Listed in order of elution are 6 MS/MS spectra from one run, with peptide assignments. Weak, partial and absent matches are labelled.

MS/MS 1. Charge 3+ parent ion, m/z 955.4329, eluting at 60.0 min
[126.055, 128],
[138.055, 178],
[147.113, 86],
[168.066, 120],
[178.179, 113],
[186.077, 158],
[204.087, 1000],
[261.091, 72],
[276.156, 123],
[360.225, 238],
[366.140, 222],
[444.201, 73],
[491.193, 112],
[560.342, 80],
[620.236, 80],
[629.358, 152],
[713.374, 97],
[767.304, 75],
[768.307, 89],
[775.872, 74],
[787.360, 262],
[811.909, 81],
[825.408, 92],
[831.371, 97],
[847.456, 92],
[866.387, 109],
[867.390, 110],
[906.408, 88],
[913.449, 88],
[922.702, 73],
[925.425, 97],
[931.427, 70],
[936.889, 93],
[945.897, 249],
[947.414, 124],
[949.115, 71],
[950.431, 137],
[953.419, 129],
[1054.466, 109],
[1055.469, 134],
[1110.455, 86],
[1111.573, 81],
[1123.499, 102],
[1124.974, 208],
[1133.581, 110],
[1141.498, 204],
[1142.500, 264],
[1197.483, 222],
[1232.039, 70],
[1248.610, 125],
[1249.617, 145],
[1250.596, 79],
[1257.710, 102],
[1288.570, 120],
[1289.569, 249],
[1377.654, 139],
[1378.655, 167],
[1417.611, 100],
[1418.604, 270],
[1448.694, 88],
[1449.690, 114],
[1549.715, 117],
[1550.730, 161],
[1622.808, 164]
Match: IDDAGIY[Phospho]KC[Carbamidomethyl]VVSSVEEGDSEATVNVK (confidence 50%)
Annotated peaks:
[126.055, 128] unassigned,
[138.055, 178] unassigned,
[147.113, 86] y1,
[168.066, 120] unassigned,
[178.179, 113] unassigned,
[186.077, 158] unassigned,
[204.087, 1000] unassigned,
[261.091, 72] unassigned,
[276.156, 123] unassigned,
[360.225, 238] y3,
[366.140, 222] unassigned,
[444.201, 73] unassigned,
[491.193, 112] unassigned,
[560.342, 80] y5,
[620.236, 80] unassigned,
[629.358, 152] unassigned,
[713.374, 97] unassigned,
[767.304, 75] unassigned,
[768.307, 89] unassigned,
[775.872, 74] y15^2,
[787.360, 262] unassigned,
[811.909, 81] unassigned,
[825.408, 92] y16^2,
[831.371, 97] unassigned,
[847.456, 92] y8,
[866.387, 109] unassigned,
[867.390, 110] unassigned,
[906.408, 88] unassigned,
[913.449, 88] unassigned,
[922.702, 73] unassigned,
[925.425, 97] unassigned,
[931.427, 70] unassigned,
[936.889, 93] unassigned,
[945.897, 249] unassigned,
[947.414, 124] unassigned,
[949.115, 71] unassigned,
[950.431, 137] unassigned,
[953.419, 129] unassigned,
[1054.466, 109] unassigned,
[1055.469, 134] unassigned,
[1110.455, 86] unassigned,
[1111.573, 81] unassigned,
[1123.499, 102] unassigned,
[1124.974, 208] unassigned,
[1133.581, 110] unassigned,
[1141.498, 204] unassigned,
[1142.500, 264] unassigned,
[1197.483, 222] unassigned,
[1232.039, 70] unassigned,
[1248.610, 125] unassigned,
[1249.617, 145] unassigned,
[1250.596, 79] unassigned,
[1257.710, 102] unassigned,
[1288.570, 120] unassigned,
[1289.569, 249] unassigned,
[1377.654, 139] unassigned,
[1378.655, 167] unassigned,
[1417.611, 100] unassigned,
[1418.604, 270] unassigned,
[1448.694, 88] unassigned,
[1449.690, 114] unassigned,
[1549.715, 117] unassigned,
[1550.730, 161] y15,
[1622.808, 164] unassigned

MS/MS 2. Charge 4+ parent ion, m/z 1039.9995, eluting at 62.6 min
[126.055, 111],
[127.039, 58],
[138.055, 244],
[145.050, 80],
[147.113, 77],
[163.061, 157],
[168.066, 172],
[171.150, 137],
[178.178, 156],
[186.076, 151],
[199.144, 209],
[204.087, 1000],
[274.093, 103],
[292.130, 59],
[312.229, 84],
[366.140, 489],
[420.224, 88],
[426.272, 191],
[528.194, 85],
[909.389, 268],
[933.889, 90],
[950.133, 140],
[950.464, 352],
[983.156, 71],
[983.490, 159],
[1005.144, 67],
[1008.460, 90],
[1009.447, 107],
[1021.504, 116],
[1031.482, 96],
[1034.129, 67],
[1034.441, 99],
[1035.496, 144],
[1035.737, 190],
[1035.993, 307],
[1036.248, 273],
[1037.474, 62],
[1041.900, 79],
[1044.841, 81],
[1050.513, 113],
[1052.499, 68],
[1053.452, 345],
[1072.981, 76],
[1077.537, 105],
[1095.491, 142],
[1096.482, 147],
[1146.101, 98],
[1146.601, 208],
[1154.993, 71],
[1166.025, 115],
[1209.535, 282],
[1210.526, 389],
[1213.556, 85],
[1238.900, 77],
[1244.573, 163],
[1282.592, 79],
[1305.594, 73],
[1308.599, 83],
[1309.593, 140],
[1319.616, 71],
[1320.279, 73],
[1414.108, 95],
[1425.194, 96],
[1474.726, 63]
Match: VVLNPVNAGQPLHASSHQLVDNPGC[Carbamidomethyl]N[Deamidated]EVNSVNC[Carbamidomethyl]NTSWK (confidence 50%); or VVLNPVN[Deamidated]AGQPLHASSHQLVDNPGC[Carbamidomethyl]NEVNSVNC[Carbamidomethyl]NTSWK (confidence 10%); or VVLNPVNAGQPLHASSHQLVDN[Deamidated]PGC[Carbamidomethyl]NEVNSVNC[Carbamidomethyl]NTSWK (confidence 10%); or VVLNPVNAGQPLHASSHQ[Deamidated]LVDNPGC[Carbamidomethyl]NEVNSVNC[Carbamidomethyl]NTSWK (confidence 5%)
The fragments leave the site open.
Annotated peaks (best match):
[126.055, 111] unassigned,
[127.039, 58] unassigned,
[138.055, 244] unassigned,
[145.050, 80] unassigned,
[147.113, 77] y1,
[163.061, 157] unassigned,
[168.066, 172] unassigned,
[171.150, 137] a2,
[178.178, 156] unassigned,
[186.076, 151] unassigned,
[199.144, 209] b2,
[204.087, 1000] unassigned,
[274.093, 103] unassigned,
[292.130, 59] unassigned,
[312.229, 84] b3,
[366.140, 489] unassigned,
[420.224, 88] y3,
[426.272, 191] b4,
[528.194, 85] unassigned,
[909.389, 268] y7,
[933.889, 90] y16^2,
[950.133, 140] unassigned,
[950.464, 352] b27^3,
[983.156, 71] unassigned,
[983.490, 159] b28^3,
[1005.144, 67] unassigned,
[1008.460, 90] y8,
[1009.447, 107] unassigned,
[1021.504, 116] b29^3,
[1031.482, 96] unassigned,
[1034.129, 67] unassigned,
[1034.441, 99] unassigned,
[1035.496, 144] p-H2O^4,
[1035.737, 190] p-NH3^4,
[1035.993, 307] p-NH3^4 M+1,
[1036.248, 273] p-NH3^4 M+2,
[1037.474, 62] unassigned,
[1041.900, 79] unassigned,
[1044.841, 81] unassigned,
[1050.513, 113] b30^3,
[1052.499, 68] unassigned,
[1053.452, 345] unassigned,
[1072.981, 76] unassigned,
[1077.537, 105] unassigned,
[1095.491, 142] y9,
[1096.482, 147] unassigned,
[1146.101, 98] b22^2,
[1146.601, 208] b22^2 M+1,
[1154.993, 71] unassigned,
[1166.025, 115] unassigned,
[1209.535, 282] y10,
[1210.526, 389] unassigned,
[1213.556, 85] unassigned,
[1238.900, 77] unassigned,
[1244.573, 163] y34^3,
[1282.592, 79] y35^3,
[1305.594, 73] unassigned,
[1308.599, 83] y11,
[1309.593, 140] unassigned,
[1319.616, 71] unassigned,
[1320.279, 73] y36^3,
[1414.108, 95] unassigned,
[1425.194, 96] b27^2,
[1474.726, 63] b28^2

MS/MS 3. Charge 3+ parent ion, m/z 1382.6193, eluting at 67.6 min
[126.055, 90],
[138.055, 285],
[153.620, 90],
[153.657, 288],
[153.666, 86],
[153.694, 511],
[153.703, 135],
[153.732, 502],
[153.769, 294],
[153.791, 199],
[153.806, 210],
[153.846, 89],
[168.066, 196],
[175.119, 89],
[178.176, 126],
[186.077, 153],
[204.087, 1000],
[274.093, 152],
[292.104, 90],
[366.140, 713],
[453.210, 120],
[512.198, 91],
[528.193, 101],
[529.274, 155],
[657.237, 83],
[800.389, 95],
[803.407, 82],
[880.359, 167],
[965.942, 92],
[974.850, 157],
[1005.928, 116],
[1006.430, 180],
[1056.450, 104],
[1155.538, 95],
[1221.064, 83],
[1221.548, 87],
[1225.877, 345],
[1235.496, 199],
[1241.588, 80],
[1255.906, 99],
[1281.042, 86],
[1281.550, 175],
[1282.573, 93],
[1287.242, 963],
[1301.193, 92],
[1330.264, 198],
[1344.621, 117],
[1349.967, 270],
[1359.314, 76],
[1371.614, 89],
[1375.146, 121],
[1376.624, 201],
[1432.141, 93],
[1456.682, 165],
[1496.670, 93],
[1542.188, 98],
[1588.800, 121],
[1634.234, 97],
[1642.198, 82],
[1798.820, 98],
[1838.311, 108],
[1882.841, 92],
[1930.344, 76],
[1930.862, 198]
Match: ASQPSPPAQEAGYSTLAQSYTPDHPSELPEEPSS[Phospho]PQER (confidence 40%); or ASQPSPPAQEAGYSTLAQSYT[Phospho]PDHPSELPEEPSSPQER (confidence 20%); or ASQPSPPAQEAGYSTLAQSYTPDHPSELPEEPS[Phospho]SPQER (confidence 10%); or ASQPSPPAQEAGYSTLAQSY[Phospho]TPDHPSELPEEPSSPQER (confidence 5%)
The fragments leave the site open.
Annotated peaks (best match):
[126.055, 90] unassigned,
[138.055, 285] unassigned,
[153.620, 90] unassigned,
[153.657, 288] unassigned,
[153.666, 86] unassigned,
[153.694, 511] unassigned,
[153.703, 135] unassigned,
[153.732, 502] unassigned,
[153.769, 294] unassigned,
[153.791, 199] unassigned,
[153.806, 210] unassigned,
[153.846, 89] unassigned,
[168.066, 196] unassigned,
[175.119, 89] y1,
[178.176, 126] unassigned,
[186.077, 153] unassigned,
[204.087, 1000] unassigned,
[274.093, 152] unassigned,
[292.104, 90] unassigned,
[366.140, 713] unassigned,
[453.210, 120] b5-H2O,
[512.198, 91] unassigned,
[528.193, 101] unassigned,
[529.274, 155] y4,
[657.237, 83] unassigned,
[800.389, 95] unassigned,
[803.407, 82] unassigned,
[880.359, 167] y7,
[965.942, 92] unassigned,
[974.850, 157] unassigned,
[1005.928, 116] y17^2,
[1006.430, 180] y17^2 M+1,
[1056.450, 104] y18^2,
[1155.538, 95] unassigned,
[1221.064, 83] unassigned,
[1221.548, 87] unassigned,
[1225.877, 345] unassigned,
[1235.496, 199] y10,
[1241.588, 80] unassigned,
[1255.906, 99] unassigned,
[1281.042, 86] y22^2,
[1281.550, 175] y22^2 M+1,
[1282.573, 93] unassigned,
[1287.242, 963] y35^3,
[1301.193, 92] unassigned,
[1330.264, 198] unassigned,
[1344.621, 117] unassigned,
[1349.967, 270] p-H3PO4^3,
[1359.314, 76] unassigned,
[1371.614, 89] b14,
[1375.146, 121] unassigned,
[1376.624, 201] p-H2O^3,
[1432.141, 93] unassigned,
[1456.682, 165] unassigned,
[1496.670, 93] unassigned,
[1542.188, 98] unassigned,
[1588.800, 121] unassigned,
[1634.234, 97] unassigned,
[1642.198, 82] unassigned,
[1798.820, 98] unassigned,
[1838.311, 108] y33^2,
[1882.841, 92] unassigned,
[1930.344, 76] y35^2,
[1930.862, 198] unassigned

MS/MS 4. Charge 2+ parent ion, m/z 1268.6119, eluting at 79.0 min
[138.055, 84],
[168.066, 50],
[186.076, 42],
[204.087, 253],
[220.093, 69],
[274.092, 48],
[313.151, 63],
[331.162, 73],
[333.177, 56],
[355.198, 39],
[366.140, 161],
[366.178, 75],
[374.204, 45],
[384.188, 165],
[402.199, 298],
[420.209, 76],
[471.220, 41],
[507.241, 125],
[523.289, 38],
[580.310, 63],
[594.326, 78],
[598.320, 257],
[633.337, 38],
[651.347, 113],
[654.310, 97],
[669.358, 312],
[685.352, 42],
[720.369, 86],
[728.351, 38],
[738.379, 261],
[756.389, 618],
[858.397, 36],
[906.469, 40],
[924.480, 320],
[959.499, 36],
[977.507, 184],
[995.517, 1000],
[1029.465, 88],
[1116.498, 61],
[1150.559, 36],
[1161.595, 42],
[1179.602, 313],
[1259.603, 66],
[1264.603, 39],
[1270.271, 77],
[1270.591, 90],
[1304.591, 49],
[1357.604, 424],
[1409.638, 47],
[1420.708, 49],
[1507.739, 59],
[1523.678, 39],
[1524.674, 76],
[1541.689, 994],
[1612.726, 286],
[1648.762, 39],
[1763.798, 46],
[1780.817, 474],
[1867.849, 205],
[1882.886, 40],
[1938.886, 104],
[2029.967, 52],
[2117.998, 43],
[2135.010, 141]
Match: ASTAAPVASPAAPSPGSSGGGGFFSSLSN (confidence 99%)
Annotated peaks:
[138.055, 84] unassigned,
[168.066, 50] unassigned,
[186.076, 42] unassigned,
[204.087, 253] unassigned,
[220.093, 69] y2,
[274.092, 48] unassigned,
[313.151, 63] b4-H2O,
[331.162, 73] b4,
[333.177, 56] y3,
[355.198, 39] int PVAS,
[366.140, 161] unassigned,
[366.178, 75] unassigned,
[374.204, 45] a5,
[384.188, 165] b5-H2O,
[402.199, 298] b5,
[420.209, 76] y4,
[471.220, 41] unassigned,
[507.241, 125] y5,
[523.289, 38] int PVASPA,
[580.310, 63] b7-H2O,
[594.326, 78] unassigned,
[598.320, 257] b7,
[633.337, 38] unassigned,
[651.347, 113] b8-H2O,
[654.310, 97] y6,
[669.358, 312] b8,
[685.352, 42] unassigned,
[720.369, 86] unassigned,
[728.351, 38] unassigned,
[738.379, 261] b9-H2O,
[756.389, 618] b9,
[858.397, 36] y8,
[906.469, 40] b11-H2O,
[924.480, 320] b11,
[959.499, 36] unassigned,
[977.507, 184] b12-H2O,
[995.517, 1000] b12,
[1029.465, 88] y11,
[1116.498, 61] y12,
[1150.559, 36] unassigned,
[1161.595, 42] b14-H2O,
[1179.602, 313] b14,
[1259.603, 66] p-H2O^2,
[1264.603, 39] unassigned,
[1270.271, 77] unassigned,
[1270.591, 90] unassigned,
[1304.591, 49] unassigned,
[1357.604, 424] y15,
[1409.638, 47] unassigned,
[1420.708, 49] b17,
[1507.739, 59] b18,
[1523.678, 39] y17-H2O,
[1524.674, 76] y17-NH3,
[1541.689, 994] y17,
[1612.726, 286] y18,
[1648.762, 39] unassigned,
[1763.798, 46] y20-NH3,
[1780.817, 474] y20,
[1867.849, 205] y21,
[1882.886, 40] b23,
[1938.886, 104] y22,
[2029.967, 52] b24,
[2117.998, 43] y24-NH3,
[2135.010, 141] y24

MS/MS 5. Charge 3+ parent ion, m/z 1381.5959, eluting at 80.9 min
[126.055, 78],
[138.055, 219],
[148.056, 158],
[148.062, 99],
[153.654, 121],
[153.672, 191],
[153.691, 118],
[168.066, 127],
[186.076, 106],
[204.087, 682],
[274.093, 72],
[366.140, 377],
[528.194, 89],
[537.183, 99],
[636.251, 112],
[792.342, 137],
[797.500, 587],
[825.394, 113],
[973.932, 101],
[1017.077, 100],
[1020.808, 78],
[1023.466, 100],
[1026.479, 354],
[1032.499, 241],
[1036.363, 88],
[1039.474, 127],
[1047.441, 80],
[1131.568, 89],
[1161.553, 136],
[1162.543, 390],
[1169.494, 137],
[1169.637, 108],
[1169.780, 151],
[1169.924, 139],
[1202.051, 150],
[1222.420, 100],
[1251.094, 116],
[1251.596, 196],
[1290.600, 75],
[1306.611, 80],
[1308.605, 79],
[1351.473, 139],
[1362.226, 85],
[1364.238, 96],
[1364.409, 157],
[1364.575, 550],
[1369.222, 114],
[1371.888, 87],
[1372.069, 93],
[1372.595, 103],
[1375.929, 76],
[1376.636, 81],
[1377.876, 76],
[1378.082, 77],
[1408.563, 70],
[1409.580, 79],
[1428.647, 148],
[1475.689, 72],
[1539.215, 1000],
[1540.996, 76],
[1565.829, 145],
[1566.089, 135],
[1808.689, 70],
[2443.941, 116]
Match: YNQESYGSSGGYSQQANLGPTSDEFGQQPSGPTSFNN[Deamidated]QI (confidence 25%); or YNQESYGSSGGYSQQANLGPTSDEFGQQPSGPTSFN[Deamidated]NQI (confidence 20%); or YNQESYGSSGGYSQQANLGPTSDEFGQQPSGPTSFNNQ[Deamidated]I (confidence 10%)
The fragments leave the site open.
Annotated peaks (best match):
[126.055, 78] unassigned,
[138.055, 219] unassigned,
[148.056, 158] unassigned,
[148.062, 99] unassigned,
[153.654, 121] unassigned,
[153.672, 191] unassigned,
[153.691, 118] unassigned,
[168.066, 127] unassigned,
[186.076, 106] unassigned,
[204.087, 682] unassigned,
[274.093, 72] unassigned,
[366.140, 377] unassigned,
[528.194, 89] unassigned,
[537.183, 99] unassigned,
[636.251, 112] unassigned,
[792.342, 137] unassigned,
[797.500, 587] unassigned,
[825.394, 113] unassigned,
[973.932, 101] unassigned,
[1017.077, 100] unassigned,
[1020.808, 78] unassigned,
[1023.466, 100] unassigned,
[1026.479, 354] unassigned,
[1032.499, 241] unassigned,
[1036.363, 88] unassigned,
[1039.474, 127] unassigned,
[1047.441, 80] unassigned,
[1131.568, 89] unassigned,
[1161.553, 136] unassigned,
[1162.543, 390] y11,
[1169.494, 137] unassigned,
[1169.637, 108] unassigned,
[1169.780, 151] unassigned,
[1169.924, 139] unassigned,
[1202.051, 150] unassigned,
[1222.420, 100] unassigned,
[1251.094, 116] unassigned,
[1251.596, 196] unassigned,
[1290.600, 75] y12,
[1306.611, 80] unassigned,
[1308.605, 79] unassigned,
[1351.473, 139] unassigned,
[1362.226, 85] unassigned,
[1364.238, 96] unassigned,
[1364.409, 157] unassigned,
[1364.575, 550] unassigned,
[1369.222, 114] unassigned,
[1371.888, 87] unassigned,
[1372.069, 93] unassigned,
[1372.595, 103] unassigned,
[1375.929, 76] p-NH3^3,
[1376.636, 81] unassigned,
[1377.876, 76] unassigned,
[1378.082, 77] unassigned,
[1408.563, 70] unassigned,
[1409.580, 79] unassigned,
[1428.647, 148] unassigned,
[1475.689, 72] y14,
[1539.215, 1000] unassigned,
[1540.996, 76] unassigned,
[1565.829, 145] unassigned,
[1566.089, 135] unassigned,
[1808.689, 70] unassigned,
[2443.941, 116] unassigned

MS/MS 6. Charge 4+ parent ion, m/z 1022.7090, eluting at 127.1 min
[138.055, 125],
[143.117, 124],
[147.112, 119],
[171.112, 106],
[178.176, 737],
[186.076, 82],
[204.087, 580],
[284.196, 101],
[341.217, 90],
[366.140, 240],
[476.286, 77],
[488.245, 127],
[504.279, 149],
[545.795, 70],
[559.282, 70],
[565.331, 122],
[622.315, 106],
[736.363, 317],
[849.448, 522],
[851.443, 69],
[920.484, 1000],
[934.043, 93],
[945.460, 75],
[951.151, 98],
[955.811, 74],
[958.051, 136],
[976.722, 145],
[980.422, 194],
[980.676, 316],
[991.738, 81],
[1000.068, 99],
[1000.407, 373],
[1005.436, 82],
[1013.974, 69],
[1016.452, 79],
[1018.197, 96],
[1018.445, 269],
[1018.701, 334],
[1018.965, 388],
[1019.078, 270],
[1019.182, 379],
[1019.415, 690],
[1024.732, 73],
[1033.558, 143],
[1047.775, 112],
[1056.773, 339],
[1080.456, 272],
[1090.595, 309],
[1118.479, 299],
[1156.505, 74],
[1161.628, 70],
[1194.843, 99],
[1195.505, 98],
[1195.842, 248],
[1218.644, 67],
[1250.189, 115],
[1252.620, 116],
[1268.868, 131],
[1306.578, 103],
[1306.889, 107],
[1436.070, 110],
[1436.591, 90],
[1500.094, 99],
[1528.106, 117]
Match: GILGYTEDQVVSC[Carbamidomethyl]DFNSNSHSSTFDAGAGIALNDNFVK, carrying a calcium ion in place of two protons (+37.947 Da) at an undetermined site (confidence 40%)
Annotated peaks:
[138.055, 125] unassigned,
[143.117, 124] a2,
[147.112, 119] y1,
[171.112, 106] b2,
[178.176, 737] unassigned,
[186.076, 82] unassigned,
[204.087, 580] unassigned,
[284.196, 101] b3,
[341.217, 90] b4,
[366.140, 240] unassigned,
[476.286, 77] a5,
[488.245, 127] unassigned,
[504.279, 149] b5,
[545.795, 70] y10^2,
[559.282, 70] unassigned,
[565.331, 122] unassigned,
[622.315, 106] y5,
[736.363, 317] y6,
[849.448, 522] y7,
[851.443, 69] unassigned,
[920.484, 1000] y8,
[934.043, 93] unassigned,
[945.460, 75] unassigned,
[951.151, 98] unassigned,
[955.811, 74] unassigned,
[958.051, 136] unassigned,
[976.722, 145] unassigned,
[980.422, 194] unassigned,
[980.676, 316] unassigned,
[991.738, 81] unassigned,
[1000.068, 99] unassigned,
[1000.407, 373] unassigned,
[1005.436, 82] unassigned,
[1013.974, 69] unassigned,
[1016.452, 79] unassigned,
[1018.197, 96] p-H2O^4,
[1018.445, 269] p-NH3^4,
[1018.701, 334] p-NH3^4 M+1,
[1018.965, 388] unassigned,
[1019.078, 270] unassigned,
[1019.182, 379] unassigned,
[1019.415, 690] unassigned,
[1024.732, 73] unassigned,
[1033.558, 143] y9,
[1047.775, 112] unassigned,
[1056.773, 339] unassigned,
[1080.456, 272] unassigned,
[1090.595, 309] y10,
[1118.479, 299] unassigned,
[1156.505, 74] unassigned,
[1161.628, 70] y11,
[1194.843, 99] unassigned,
[1195.505, 98] y33^3,
[1195.842, 248] y33^3 M+1,
[1218.644, 67] y12,
[1250.189, 115] unassigned,
[1252.620, 116] unassigned,
[1268.868, 131] y35^3,
[1306.578, 103] y36^3,
[1306.889, 107] unassigned,
[1436.070, 110] unassigned,
[1436.591, 90] unassigned,
[1500.094, 99] unassigned,
[1528.106, 117] b29^2

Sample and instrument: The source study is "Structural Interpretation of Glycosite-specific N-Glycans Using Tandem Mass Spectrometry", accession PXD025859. Sample details: organism: Mus musculus; material: brain; treatment: untreated; extract: MAX glycopeptide enrichment. The peptides come from proteins digested with trypsin. Instrument: Orbitrap Fusion Lumos, HCD.